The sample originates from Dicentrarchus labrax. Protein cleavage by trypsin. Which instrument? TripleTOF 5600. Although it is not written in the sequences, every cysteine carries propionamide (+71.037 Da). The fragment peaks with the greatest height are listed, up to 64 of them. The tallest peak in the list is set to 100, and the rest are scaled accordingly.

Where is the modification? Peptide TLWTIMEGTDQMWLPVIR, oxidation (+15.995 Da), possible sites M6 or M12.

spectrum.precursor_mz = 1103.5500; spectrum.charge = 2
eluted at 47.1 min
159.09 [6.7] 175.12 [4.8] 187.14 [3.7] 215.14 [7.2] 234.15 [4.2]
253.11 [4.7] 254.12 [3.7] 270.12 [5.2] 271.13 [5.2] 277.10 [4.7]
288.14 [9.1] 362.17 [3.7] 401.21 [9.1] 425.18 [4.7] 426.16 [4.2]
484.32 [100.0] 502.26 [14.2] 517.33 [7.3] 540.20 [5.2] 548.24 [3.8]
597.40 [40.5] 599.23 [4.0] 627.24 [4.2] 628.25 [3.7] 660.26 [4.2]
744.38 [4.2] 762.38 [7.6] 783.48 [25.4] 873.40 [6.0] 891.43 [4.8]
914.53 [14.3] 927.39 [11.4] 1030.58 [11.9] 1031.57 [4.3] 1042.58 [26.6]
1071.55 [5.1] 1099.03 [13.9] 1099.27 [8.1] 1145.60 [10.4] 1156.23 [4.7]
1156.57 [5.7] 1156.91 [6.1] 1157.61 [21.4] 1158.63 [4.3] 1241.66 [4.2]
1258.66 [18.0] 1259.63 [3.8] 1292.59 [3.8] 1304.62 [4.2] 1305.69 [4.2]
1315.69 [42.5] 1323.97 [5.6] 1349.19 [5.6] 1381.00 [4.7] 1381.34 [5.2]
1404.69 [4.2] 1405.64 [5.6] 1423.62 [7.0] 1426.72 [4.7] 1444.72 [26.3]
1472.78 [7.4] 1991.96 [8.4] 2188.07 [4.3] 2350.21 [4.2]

site: M6 | peptide: TLWTIM(ox)EGTDQMWLPVIR. Evidence: y8 at 1042.58, y11 at 1315.69 and y12 at 1444.72. Fits M6. Does not fit M12.

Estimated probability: 0.99
Annotation: y1 +R = 175.12 | y4 +PVI = 484.32 | y5 +L = 597.40 | y6 +W = 783.48 | y7 +M = 914.53 | y8 +Q = 1042.58 | y9 +D = 1157.61 | y10 +T = 1258.66 | y11 +G = 1315.69 | y12 +E = 1444.72 | y16 = 1991.96 | b3 +TLW = 401.21 | b4 +T = 502.26 | b6 +IM(ox) = 762.38 | b7 +E = 891.43 | b11 = 1292.59 | b12 +M = 1423.62 | y12-H2O = 1426.72 | b6-H2O = 744.38 | b7-H2O = 873.40 | b12-H2O = 1405.64 | a2 = 187.14 | precursor-CH4SO^2 = 1071.55 | imm. W = 159.09